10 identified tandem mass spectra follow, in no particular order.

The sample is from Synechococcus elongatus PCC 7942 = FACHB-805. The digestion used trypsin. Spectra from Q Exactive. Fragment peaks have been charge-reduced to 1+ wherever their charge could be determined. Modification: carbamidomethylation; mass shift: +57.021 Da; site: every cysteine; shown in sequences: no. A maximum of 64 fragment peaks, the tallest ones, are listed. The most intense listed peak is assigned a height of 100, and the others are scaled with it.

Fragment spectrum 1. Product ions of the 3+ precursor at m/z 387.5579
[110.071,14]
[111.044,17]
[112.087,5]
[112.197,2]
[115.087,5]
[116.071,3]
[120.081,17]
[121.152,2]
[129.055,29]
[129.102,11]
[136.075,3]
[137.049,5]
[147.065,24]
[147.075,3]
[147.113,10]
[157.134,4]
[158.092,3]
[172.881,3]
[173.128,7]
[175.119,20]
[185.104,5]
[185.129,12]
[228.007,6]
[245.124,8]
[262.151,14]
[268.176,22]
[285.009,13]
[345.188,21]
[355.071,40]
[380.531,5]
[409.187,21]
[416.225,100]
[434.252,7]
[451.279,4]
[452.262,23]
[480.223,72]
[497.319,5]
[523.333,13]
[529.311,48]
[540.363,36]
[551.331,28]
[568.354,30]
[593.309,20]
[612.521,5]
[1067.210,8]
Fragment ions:
y1 +R: 175.12
y2 +S: 262.15
y3 +M(ox): 409.19
y4 +A: 480.22
y5 +L: 593.31
b5: 568.35
y1-NH3: 158.09
y2-NH3: 245.12
y3-CH4SO: 345.19
y4-CH4SO: 416.23
y5-CH4SO: 529.31
b2-NH3: 268.18
b4-H2O: 451.28
b4-NH3: 452.26
b5-NH3: 551.33
a5: 540.36
Imm-R-NH3: 112.09
First choice: KRPSVLAM(ox)SR
Probability: 99%
Monoisotopic mass: 1159.6496 Da
Explained intensity: 63%
Bonds covered: 5 of 9
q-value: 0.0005
From protein: Transketolase (Synpcc7942_0538, Q31QU9)
Position in protein: 517-526
Taxon: Synechococcus elongatus
Neutral mass: 1159.652 Da
Order not shown by the fragments: K1-V5

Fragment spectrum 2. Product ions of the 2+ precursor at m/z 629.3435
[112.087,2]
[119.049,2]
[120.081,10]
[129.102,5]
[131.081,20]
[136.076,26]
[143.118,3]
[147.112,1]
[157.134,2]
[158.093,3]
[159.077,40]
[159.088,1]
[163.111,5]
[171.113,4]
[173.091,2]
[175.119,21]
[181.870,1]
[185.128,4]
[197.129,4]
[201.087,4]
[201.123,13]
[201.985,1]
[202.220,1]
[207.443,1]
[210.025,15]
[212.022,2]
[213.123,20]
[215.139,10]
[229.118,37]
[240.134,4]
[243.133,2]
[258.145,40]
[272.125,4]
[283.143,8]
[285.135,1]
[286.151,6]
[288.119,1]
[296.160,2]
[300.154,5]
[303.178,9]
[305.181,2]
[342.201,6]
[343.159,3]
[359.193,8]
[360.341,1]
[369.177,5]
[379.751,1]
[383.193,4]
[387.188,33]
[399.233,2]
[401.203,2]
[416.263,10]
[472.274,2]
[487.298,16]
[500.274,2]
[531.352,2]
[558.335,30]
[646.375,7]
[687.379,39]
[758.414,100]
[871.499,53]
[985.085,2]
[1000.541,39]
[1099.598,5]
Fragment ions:
y1 +R: 175.12
y2 +Q: 303.18
y3 +L: 416.26
y4 +A: 487.30
y5 +A: 558.34
y6 +E: 687.38
y7 +A: 758.41
y8 +I: 871.50
y9 +E: 1000.54
b2 +SA: 159.08
b3 +V: 258.15
b4 +E: 387.19
b5 +I: 500.27
y1-NH3: 158.09
y2-NH3: 286.15
y3-NH3: 399.23
b3-H2O: 240.13
b4-H2O: 369.18
a2: 131.08
a4: 359.19
a5: 472.27
internal-AV-CO: 143.12
internal-IA-CO: 157.13
internal-AV: 171.11
internal-AE-CO: 173.09
internal-IA: 185.13
internal-AE: 201.09
internal-VE-CO: 201.12
internal-EI-CO: 215.14
internal-VE: 229.12
internal-EI: 243.13
internal-AEA: 272.13
internal-AVE: 300.15
internal-VEI: 342.20
internal-AEAA: 343.16
Imm-R-NH3: 112.09
First choice: SAVEIAEAALQR
Probability: 99%
Monoisotopic mass: 1256.6725 Da
Explained intensity: 81%
Bonds covered: 10 of 11
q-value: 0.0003
Neutral mass: 1256.672 Da
Order not shown by the fragments: S1-A2

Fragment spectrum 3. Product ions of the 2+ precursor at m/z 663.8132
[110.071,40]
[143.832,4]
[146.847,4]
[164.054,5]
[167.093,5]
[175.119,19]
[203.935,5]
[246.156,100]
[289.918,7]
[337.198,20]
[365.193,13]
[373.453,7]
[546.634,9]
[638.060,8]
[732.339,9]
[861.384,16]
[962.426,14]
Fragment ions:
y1 +R: 175.12
y2 +A: 246.16
y6: 732.34
y7 +E: 861.38
y8 +T: 962.43
b4: 365.19
a4: 337.20
Imm-H: 110.07
First choice: LGGHTEAYHDAR
Probability: 90%
Monoisotopic mass: 1325.6113 Da
Explained intensity: 81%
Bonds covered: 5 of 11
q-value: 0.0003
Neutral mass: 1325.612 Da
Order not shown by the fragments: L1-H4, A7-D10

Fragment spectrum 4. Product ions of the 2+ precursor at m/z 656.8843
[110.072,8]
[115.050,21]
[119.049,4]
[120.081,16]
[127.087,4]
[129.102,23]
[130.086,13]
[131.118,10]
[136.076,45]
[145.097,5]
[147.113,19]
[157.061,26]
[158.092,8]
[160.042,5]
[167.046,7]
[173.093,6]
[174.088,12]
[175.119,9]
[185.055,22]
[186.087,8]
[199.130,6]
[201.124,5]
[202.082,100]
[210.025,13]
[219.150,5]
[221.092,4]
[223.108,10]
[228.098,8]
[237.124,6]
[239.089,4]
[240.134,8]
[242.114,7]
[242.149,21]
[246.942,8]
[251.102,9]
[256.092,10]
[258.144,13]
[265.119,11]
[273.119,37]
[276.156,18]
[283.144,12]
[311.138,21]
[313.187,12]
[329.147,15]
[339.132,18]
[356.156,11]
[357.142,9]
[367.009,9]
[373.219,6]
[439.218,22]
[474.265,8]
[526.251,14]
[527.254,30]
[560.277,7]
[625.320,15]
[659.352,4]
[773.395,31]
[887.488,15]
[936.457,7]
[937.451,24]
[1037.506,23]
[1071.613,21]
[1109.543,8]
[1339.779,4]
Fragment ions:
y1 +R: 175.12
y3 +PT: 373.22
y4 +T: 474.27
y8: 887.49
y10 +AL: 1071.61
b2 +LQ: 242.15
b3 +A: 313.19
y1-NH3: 158.09
First choice: LQALSQVVTPTR
Probability: 90%
Monoisotopic mass: 1311.7510 Da
Explained intensity: 11%
Bonds covered: 6 of 11
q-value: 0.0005
From protein: DUF3352 domain-containing protein (Synpcc7942_0614, Q31QM3)
Position in protein: 68-79
Taxon: Synechococcus elongatus
Neutral mass: 1311.754 Da
Order not shown by the fragments: L1-Q2, S5-V8, P10-T11

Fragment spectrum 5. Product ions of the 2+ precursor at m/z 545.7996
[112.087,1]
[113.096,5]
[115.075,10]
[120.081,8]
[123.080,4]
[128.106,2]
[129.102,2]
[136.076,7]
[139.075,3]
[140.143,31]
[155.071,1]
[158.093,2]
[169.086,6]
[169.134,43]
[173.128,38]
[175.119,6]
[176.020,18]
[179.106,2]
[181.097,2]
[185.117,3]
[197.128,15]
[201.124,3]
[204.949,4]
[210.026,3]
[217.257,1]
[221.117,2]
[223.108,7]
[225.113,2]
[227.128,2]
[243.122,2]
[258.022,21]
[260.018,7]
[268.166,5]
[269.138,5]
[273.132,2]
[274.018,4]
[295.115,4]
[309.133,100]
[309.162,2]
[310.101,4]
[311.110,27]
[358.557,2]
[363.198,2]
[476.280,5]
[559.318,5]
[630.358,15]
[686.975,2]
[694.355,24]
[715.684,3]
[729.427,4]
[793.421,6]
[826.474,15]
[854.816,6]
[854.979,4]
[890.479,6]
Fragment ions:
y1 +R: 175.12
y3 +TS: 363.20
y4 +L: 476.28
y6 +AM(ox): 694.36
y7 +V: 793.42
y8 +P: 890.48
b2 +SL: 201.12
y1-NH3: 158.09
y5-CH4SO: 559.32
y6-CH4SO: 630.36
y7-CH4SO: 729.43
y8-CH4SO: 826.47
a2: 173.13
Imm-R-NH3: 112.09
First choice: SLPVAM(ox)LTSR
Probability: 99%
Monoisotopic mass: 1089.5852 Da
Explained intensity: 26%
Bonds covered: 6 of 9
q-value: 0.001
Neutral mass: 1089.585 Da
Order not shown by the fragments: S1-L2, A5-M6, T8-S9

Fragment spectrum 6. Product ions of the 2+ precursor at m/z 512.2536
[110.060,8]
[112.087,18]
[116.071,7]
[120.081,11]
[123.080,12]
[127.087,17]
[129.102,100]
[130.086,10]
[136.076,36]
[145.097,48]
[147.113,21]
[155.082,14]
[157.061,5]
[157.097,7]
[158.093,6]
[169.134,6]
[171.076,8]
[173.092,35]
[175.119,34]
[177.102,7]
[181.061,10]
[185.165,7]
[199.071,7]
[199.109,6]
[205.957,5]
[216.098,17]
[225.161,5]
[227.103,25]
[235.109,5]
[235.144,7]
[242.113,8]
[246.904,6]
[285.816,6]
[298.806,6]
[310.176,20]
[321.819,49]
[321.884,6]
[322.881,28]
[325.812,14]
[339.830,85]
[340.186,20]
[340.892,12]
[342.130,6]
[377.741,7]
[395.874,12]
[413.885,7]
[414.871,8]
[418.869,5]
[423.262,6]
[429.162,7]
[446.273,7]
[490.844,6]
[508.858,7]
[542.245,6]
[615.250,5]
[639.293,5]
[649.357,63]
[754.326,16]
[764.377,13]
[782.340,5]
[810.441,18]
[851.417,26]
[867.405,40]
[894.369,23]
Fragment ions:
y1 +K: 147.11
y2 +Y: 310.18
y3 +I: 423.26
y5 +PE: 649.36
y6 +D: 764.38
y7 +S: 851.42
b2 +AT: 173.09
y1-H2O: 129.10
y1-NH3: 130.09
b2-H2O: 155.08
b3-H2O: 242.11
a2: 145.10
internal-PEI: 340.19
internal-DPE: 342.13
internal-SDPE: 429.16
Imm-Y: 136.08
First choice: ATSDPEIYK
Probability: 99%
Monoisotopic mass: 1022.4920 Da
Explained intensity: 41%
Bonds covered: 6 of 8
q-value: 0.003
From protein: Pyruvate dehydrogenase E1 component subunit alpha (pdhA, Q31LU5)
Position in protein: 206-214
Taxon: Synechococcus elongatus
Neutral mass: 1022.493 Da
Order not shown by the fragments: A1-T2, P5-E6

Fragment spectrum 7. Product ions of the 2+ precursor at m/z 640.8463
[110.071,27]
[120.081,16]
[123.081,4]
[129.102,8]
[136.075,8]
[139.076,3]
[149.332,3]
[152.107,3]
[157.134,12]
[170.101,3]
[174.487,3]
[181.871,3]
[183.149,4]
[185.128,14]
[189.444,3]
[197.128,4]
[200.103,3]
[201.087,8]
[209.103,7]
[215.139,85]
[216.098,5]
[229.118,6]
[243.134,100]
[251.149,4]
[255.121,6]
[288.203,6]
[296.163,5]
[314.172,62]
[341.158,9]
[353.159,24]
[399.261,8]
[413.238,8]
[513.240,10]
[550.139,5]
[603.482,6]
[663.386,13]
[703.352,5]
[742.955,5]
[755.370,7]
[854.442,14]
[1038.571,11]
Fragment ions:
y5: 513.24
y7 +EL: 755.37
y8 +V: 854.44
y10 +AL: 1038.57
b2 +LE: 243.13
b3 +A: 314.17
y2-H2O: 200.10
y2-NH3: 201.09
b3-H2O: 296.16
a2: 215.14
internal-AL-CO: 157.13
internal-AL: 185.13
internal-HA: 209.10
internal-SQ: 216.10
internal-VE: 229.12
internal-LH: 251.15
internal-EALV: 413.24
Imm-H: 110.07
First choice: LEALVELHASQA
Probability: 90%
Monoisotopic mass: 1279.6772 Da
Explained intensity: 72%
Bonds covered: 5 of 11
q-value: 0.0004
From protein: HAD-superfamily hydrolase subfamily IA, variant 3 (Synpcc7942_1885, Q31M04)
Position in protein: 244-255
Taxon: Synechococcus elongatus
Neutral mass: 1279.678 Da
Order not shown by the fragments: L1-E2, E6-L7, H8-A12

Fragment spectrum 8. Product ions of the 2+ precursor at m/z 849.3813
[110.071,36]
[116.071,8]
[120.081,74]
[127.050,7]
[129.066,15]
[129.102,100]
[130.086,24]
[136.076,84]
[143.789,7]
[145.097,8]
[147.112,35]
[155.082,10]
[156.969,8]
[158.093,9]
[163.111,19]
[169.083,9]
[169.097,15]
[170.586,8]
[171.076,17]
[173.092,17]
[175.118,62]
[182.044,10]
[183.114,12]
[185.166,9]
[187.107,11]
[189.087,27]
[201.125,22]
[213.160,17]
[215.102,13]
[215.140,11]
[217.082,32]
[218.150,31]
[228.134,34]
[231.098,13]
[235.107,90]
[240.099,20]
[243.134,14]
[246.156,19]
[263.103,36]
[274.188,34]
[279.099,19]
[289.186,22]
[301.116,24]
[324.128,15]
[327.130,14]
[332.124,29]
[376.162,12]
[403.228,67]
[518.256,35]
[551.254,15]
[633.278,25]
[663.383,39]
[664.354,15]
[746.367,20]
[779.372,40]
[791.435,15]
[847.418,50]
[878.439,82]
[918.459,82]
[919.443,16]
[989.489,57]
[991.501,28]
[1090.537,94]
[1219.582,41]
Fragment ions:
y1 +R: 175.12
y2 +V: 274.19
y3 +E: 403.23
y4 +D: 518.26
y5 +D: 633.28
y6 +I: 746.37
y7 +T: 847.42
y8 +A: 918.46
y9 +A: 989.49
y10 +T: 1090.54
y11 +E: 1219.58
b2 +DF: 263.10
y1-NH3: 158.09
b3-H2O: 332.12
a2: 235.11
internal-TA-CO: 145.10
internal-TA-H2O: 155.08
internal-TA: 173.09
internal-SE-CO: 189.09
internal-TI: 215.14
internal-SE: 217.08
internal-ET: 231.10
Imm-F: 120.08
First choice: DFSEETAATIDDEVR
Probability: 99%
Monoisotopic mass: 1696.7428 Da
Explained intensity: 49%
Bonds covered: 12 of 14
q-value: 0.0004
From protein: ATP-dependent zinc metalloprotease FtsH (ftsH, Q31RJ0)
Position in protein: 545-559
Taxon: Synechococcus elongatus
Neutral mass: 1696.748 Da
Order not shown by the fragments: D1-F2, S3-E4

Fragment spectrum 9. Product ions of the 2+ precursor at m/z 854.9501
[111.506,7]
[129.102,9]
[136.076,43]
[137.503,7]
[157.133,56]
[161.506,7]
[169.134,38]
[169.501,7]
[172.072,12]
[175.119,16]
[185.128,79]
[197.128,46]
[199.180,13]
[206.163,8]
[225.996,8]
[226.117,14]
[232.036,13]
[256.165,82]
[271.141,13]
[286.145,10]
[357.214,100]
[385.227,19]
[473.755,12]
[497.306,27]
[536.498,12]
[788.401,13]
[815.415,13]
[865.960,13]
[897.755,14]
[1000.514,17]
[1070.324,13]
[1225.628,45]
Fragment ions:
y1 +R: 175.12
y9: 1000.51
y11 +PQ: 1225.63
b2 +AL: 185.13
b3 +A: 256.17
a2: 157.13
internal-AQA: 271.14
First choice: ALALDPQNAQALEAQR
Probability: 90%
Monoisotopic mass: 1707.8904 Da
Explained intensity: 39%
Bonds covered: 5 of 15
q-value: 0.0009
From protein: Heat shock protein DnaJ-like (Synpcc7942_0812, Q31Q25)
Position in protein: 261-276
Taxon: Synechococcus elongatus
Neutral mass: 1707.886 Da
Order not shown by the fragments: A1-L2, L4-D5, P6-Q7, N8-Q15

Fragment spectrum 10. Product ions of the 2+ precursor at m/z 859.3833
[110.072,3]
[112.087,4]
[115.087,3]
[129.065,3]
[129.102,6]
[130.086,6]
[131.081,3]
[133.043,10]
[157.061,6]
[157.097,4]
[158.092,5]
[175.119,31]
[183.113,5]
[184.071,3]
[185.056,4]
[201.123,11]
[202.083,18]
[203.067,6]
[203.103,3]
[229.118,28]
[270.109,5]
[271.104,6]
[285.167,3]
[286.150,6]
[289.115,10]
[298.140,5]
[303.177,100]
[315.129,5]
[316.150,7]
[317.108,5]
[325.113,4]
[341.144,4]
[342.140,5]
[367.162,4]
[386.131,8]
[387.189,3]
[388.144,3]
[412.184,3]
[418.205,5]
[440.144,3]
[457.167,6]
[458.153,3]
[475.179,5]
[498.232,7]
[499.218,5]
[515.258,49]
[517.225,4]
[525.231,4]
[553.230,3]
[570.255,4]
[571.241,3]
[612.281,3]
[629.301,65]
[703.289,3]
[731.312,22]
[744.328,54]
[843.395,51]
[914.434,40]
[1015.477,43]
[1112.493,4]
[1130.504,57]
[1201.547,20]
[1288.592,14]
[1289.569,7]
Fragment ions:
y1 +R: 175.12
y2 +Q: 303.18
y3 +D: 418.21
y4 +P: 515.26
y5 +N: 629.30
y6 +D: 744.33
y7 +V: 843.40
y8 +A: 914.43
y9 +T: 1015.48
y10 +D: 1130.50
y11 +A: 1201.55
b2 +LD: 229.12
b3 +S: 316.15
b5 +NS: 517.23
b7 +AD: 703.29
y1-NH3: 158.09
y2-H2O: 285.17
y2-NH3: 286.15
y4-NH3: 498.23
y10-H2O: 1112.49
b3-H2O: 298.14
b4-H2O: 412.18
b5-H2O: 499.22
b6-H2O: 570.26
b6-NH3: 571.24
a2: 201.12
internal-SN-H2O: 184.07
internal-DS-H2O: 185.06
internal-SN: 202.08
internal-DS: 203.07
internal-SNS-H2O: 271.10
internal-SNS: 289.12
internal-DSN: 317.11
internal-PDQ: 341.14
internal-DTAV: 387.19
internal-NSAD: 388.14
Imm-R-NH3: 112.09
First choice: LDSNSADTAVDNPDQR
Probability: 99%
Monoisotopic mass: 1716.7551 Da
Explained intensity: 82%
Bonds covered: 13 of 15
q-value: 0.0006
Neutral mass: 1716.752 Da
Order not shown by the fragments: L1-D2, N4-S5